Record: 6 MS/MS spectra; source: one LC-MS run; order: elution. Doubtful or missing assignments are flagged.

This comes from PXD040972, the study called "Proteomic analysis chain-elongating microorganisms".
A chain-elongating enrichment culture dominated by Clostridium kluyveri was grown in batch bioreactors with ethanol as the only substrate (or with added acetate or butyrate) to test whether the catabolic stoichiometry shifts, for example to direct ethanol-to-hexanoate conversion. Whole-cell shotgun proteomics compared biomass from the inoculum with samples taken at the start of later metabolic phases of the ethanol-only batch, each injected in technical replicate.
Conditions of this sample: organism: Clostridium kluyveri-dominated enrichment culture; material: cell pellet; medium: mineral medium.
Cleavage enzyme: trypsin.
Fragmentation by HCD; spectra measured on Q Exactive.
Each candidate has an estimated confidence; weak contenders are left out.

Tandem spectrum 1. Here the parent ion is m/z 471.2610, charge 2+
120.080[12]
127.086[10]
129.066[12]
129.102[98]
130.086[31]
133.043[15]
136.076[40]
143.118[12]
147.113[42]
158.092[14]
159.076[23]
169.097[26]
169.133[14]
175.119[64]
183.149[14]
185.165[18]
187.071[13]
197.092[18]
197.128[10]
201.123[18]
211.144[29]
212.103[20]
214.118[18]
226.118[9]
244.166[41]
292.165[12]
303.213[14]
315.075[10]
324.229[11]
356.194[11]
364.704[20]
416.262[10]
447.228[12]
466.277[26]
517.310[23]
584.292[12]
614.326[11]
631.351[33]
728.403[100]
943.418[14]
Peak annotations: 175.119 [y1], 416.262 [y3], 517.310 [y4], 631.351 [y5], 728.403 [y6], 364.704 [y6²⁺], 214.118 [b2], 158.092 [y1-NH3], 614.326 [y5-NH3], 356.194 [y6-NH3²⁺], 197.092 [b2-NH3]
Leading candidate: VNPNTIQR (0.90)
Calculated monoisotopic mass: 940.5090 Da
Error: -1.7 ppm
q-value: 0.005
Observed mass: 940.507 Da
Order taken from the database: V1-N2, I6-Q7

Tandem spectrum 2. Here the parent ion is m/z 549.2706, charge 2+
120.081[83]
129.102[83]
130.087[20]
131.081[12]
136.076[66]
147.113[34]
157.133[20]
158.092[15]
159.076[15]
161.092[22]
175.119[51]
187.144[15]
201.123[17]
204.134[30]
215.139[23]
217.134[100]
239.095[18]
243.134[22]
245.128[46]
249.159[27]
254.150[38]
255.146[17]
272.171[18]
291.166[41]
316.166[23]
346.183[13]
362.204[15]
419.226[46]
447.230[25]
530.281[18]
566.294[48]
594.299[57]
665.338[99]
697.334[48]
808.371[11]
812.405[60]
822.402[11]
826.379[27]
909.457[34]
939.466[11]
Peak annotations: 175.119 [y1], 346.183 [y3], 447.230 [y4], 594.299 [y5], 665.338 [y6], 812.405 [y7], 909.457 [y8], 158.092 [y1-NH3], 161.092 [a2], 316.166 [internal PFA], 120.081 [imm(F)]
Leading candidate: TSPFAFTGNR (0.98)
Calculated monoisotopic mass: 1096.5302 Da
Error: -3.2 ppm
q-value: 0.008
Observed mass: 1096.527 Da
Order taken from the database: T1-S2, G8-N9

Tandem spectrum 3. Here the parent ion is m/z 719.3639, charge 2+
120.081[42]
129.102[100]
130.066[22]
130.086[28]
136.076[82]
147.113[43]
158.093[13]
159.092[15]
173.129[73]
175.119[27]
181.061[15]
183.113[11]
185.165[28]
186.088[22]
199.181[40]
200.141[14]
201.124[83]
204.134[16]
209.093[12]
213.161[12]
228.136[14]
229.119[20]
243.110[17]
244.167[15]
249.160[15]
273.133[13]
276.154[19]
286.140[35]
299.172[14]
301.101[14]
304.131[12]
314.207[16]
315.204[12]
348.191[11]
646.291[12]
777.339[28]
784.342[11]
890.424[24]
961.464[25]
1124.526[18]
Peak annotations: 147.113 [y1], 276.154 [y2], 777.339 [y7], 890.424 [y8], 961.464 [y9], 1124.526 [y10], 201.124 [b2], 314.207 [b3], 129.102 [y1-H2O], 130.086 [y1-NH3], 183.113 [b2-H2O], 173.129 [a2], 158.093 [internal QG-CO], 186.088 [internal QG], 200.141 [internal IN-CO], 228.136 [internal IN], 243.110 [internal NQ], 299.172 [internal AIN], 348.191 [internal LYA], 136.076 [imm(Y)]
Leading candidate: SLLYAINQGSDEK (0.95)
Calculated monoisotopic mass: 1436.7147 Da
Error: -1.0 ppm
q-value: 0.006
Observed mass: 1436.713 Da
Order taken from the database: S1-L2, N7-D11

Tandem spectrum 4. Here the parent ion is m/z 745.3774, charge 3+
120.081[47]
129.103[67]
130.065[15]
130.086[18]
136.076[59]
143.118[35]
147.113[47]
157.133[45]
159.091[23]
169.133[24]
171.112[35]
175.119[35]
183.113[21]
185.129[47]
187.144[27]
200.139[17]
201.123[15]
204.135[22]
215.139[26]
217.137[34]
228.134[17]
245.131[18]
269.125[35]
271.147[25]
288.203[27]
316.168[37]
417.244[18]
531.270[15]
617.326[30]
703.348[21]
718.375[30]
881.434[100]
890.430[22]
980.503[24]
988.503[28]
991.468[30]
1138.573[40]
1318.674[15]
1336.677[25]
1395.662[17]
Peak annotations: 175.119 [y1], 288.203 [y2], 417.244 [y3], 617.326 [y5], 718.375 [y6], 881.434 [y7], 980.503 [y8], 1138.573 [y10], 1336.677 [y12], 185.129 [b2], 316.168 [b3], 1318.674 [y12-H2O], 157.133 [a2], 183.113 [internal IS-H2O], 201.123 [internal IS], 217.137 [internal LM-CO], 245.131 [internal LM], 269.125 [internal NPG], 136.076 [imm(Y)]
Leading candidate: ALMISNPGNPTGTVYTAEELR (0.99)
Calculated monoisotopic mass: 2233.1049 Da
Error: +2.5 ppm
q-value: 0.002
Observed mass: 2233.110 Da
Order taken from the database: A1-L2, I4-N9, P10-T11, G12-T13, A17-E18

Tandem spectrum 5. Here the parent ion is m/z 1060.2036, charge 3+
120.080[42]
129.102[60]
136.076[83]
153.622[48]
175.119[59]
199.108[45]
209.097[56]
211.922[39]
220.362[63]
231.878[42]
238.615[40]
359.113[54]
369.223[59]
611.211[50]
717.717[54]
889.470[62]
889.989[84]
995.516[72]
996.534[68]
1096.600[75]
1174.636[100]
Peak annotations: -
Leading candidate: not identified
Observed mass: 3177.589 Da

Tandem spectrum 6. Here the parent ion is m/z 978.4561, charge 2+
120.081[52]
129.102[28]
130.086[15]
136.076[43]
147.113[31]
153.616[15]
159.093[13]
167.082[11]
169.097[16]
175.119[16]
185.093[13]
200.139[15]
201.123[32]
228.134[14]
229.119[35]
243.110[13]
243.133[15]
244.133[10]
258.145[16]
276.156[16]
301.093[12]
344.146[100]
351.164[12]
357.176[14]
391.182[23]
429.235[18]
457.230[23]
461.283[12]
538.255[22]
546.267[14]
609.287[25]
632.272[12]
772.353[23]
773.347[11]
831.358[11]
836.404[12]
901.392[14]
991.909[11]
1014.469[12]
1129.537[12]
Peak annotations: 147.113 [y1], 276.156 [y2], 391.182 [y3], 538.255 [y4], 609.287 [y5], 772.353 [y6], 901.392 [y7], 1014.469 [y8], 229.119 [b2], 344.146 [b3], 457.230 [b4], 129.102 [y1-H2O], 130.086 [y1-NH3], 258.145 [y2-H2O], 201.123 [a2], 429.235 [a4], 200.139 [internal NL-CO], 228.134 [internal NL], 243.133 [internal LE], 357.176 [internal ENL], 120.081 [imm(F)], 136.076 [imm(Y)]
Leading candidate: IDDLLEENLEYAFDEK (0.99)
Calculated monoisotopic mass: 1954.9048 Da
Error: -3.6 ppm
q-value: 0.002
Observed mass: 1954.898 Da
Order taken from the database: I1-D2, L5-N8